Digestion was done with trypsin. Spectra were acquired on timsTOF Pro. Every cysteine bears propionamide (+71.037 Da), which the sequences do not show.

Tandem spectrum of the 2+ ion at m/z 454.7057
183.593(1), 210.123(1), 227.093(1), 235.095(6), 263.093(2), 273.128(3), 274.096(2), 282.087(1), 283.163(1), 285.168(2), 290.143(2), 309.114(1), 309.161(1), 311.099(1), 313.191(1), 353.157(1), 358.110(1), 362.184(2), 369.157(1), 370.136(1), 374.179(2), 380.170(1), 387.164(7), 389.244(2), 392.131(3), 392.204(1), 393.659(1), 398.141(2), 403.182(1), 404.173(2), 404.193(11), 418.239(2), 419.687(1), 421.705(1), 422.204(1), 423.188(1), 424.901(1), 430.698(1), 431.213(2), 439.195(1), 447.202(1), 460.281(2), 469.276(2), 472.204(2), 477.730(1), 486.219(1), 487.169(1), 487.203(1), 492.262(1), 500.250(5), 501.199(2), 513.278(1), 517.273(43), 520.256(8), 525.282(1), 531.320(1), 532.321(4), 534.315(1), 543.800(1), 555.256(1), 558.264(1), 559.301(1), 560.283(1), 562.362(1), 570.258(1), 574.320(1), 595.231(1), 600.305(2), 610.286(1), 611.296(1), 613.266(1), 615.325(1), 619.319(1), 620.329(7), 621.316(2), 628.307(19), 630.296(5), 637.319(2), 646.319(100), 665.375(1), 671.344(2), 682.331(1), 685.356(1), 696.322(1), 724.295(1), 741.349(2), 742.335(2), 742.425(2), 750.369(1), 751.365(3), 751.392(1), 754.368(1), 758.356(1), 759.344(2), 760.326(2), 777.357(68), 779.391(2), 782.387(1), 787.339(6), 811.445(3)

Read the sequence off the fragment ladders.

The precursor appears at m/z 454.7057 with charge 2+; its neutral mass is 907.397 Da.

y ladder, starting at 19.018 for water plus a proton, read from the C-terminus:
y2 290.143: +271.125 = perhaps D + R (order unknown)
y3 404.193: +114.050 = N
y4 517.273: +113.080 = L/I
y5 646.319: +129.046 = E
y6 777.357: +131.038 = M
Whole peptide (MH+) minus the last y ion: 131.05 = M

b-ion series, N-terminus onward, starting at 1.007 (a proton):
b2 263.093: +262.086 = perhaps D + F, or M + M (order unknown)
b3 392.131: +129.038 = E

Combined: MMELN{271.125}. These steps give only the mass of each gap. L = Leu or Ile.

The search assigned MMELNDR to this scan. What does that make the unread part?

271.125: DR, 271.128 by calculation
Peptide mass: 907.389 Da (calculated).

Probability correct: 98%
Assignments: a2 (235.095), b2 (263.093), y2 (290.143), y6-H2O^2+ (380.170), y3-NH3 (387.164), b3 (392.131), y3 (404.193), ELND internal (472.204), b4-H2O (487.203), y4-NH3 (500.250), y4 (517.273), y5-H2O (628.307), y5 (646.319), y6-H2O (759.344), y6-NH3 (760.326), y6 (777.357)